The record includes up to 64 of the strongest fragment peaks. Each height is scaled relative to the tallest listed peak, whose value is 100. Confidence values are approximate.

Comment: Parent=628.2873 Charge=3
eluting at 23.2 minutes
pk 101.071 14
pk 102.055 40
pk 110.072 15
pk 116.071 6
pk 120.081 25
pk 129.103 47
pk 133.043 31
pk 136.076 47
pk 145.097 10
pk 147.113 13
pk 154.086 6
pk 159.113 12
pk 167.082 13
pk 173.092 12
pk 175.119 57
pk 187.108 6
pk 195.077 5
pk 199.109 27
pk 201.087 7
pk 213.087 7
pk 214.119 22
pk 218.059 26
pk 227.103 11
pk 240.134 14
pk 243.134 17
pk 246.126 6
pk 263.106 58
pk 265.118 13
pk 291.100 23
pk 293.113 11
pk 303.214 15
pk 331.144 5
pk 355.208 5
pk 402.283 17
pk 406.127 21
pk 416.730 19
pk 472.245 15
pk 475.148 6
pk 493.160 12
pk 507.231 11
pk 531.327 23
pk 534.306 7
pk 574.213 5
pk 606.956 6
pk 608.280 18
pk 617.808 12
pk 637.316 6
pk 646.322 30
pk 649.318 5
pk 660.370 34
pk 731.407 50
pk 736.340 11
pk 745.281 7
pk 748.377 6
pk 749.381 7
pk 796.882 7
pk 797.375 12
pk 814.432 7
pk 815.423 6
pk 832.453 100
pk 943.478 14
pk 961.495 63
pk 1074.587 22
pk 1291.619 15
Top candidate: M[Oxidation]E[Methyl]DSVGC[Carbamidomethyl]LETAEEVKR, probability 0.90
Chemical formula: C75H127N21O31S2
Calculated mass: 1881.8448 Da
Share of listed intensity explained: 68%
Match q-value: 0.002
Neutral mass: 1881.840 Da
Order not shown by the fragments: M1-E2
Ion assignments: 102.06 [imm. E]; 133.04 [imm. C(cam)]; 145.10 [int TA-28]; 159.11 [int SV-28]; 173.09 [int TA]; 175.12 [y1]; 187.11 [int SV]; 201.09 [int AE]; 218.06 [int GC[Carbamidomethyl]]; 227.10 [b2-64]; 243.13 [int LE]; 263.11 [a2]; 291.10 [b2]; 303.21 [y2]; 331.14 [int GC[Carbamidomethyl]L]; 402.28 [y3]; 406.13 [b3]; 416.73 [y7^2+]; 472.25 [y8-18^2+]; 475.15 [b4-18]; 493.16 [b4]; 531.33 [y4]; 574.21 [b5-18]; 606.96 [precursor-64^3+]; 617.81 [y10^2+]; 637.32 [y11-18^2+]; 646.32 [y11^2+]; 660.37 [y5]; 731.41 [y6]; 745.28 [b7-64]; 796.88 [y14^2+]; 815.42 [y7-17]; 832.45 [y7]; 943.48 [y8-18]; 961.50 [y8]; 1074.59 [y9]; 1291.62 [y11]

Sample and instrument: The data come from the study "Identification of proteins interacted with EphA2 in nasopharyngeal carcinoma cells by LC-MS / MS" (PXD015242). The biological material was derived from Homo sapiens. The sample: strain: 5-8F nasopharyngeal carcinoma cell line; material: cell lysate; health: nasopharyngeal carcinoma; extract: anti-EphA2 co-immunoprecipitate, SDS-PAGE in-gel tryptic digest. Cleavage enzyme: trypsin. Measured on Q Exactive (HCD).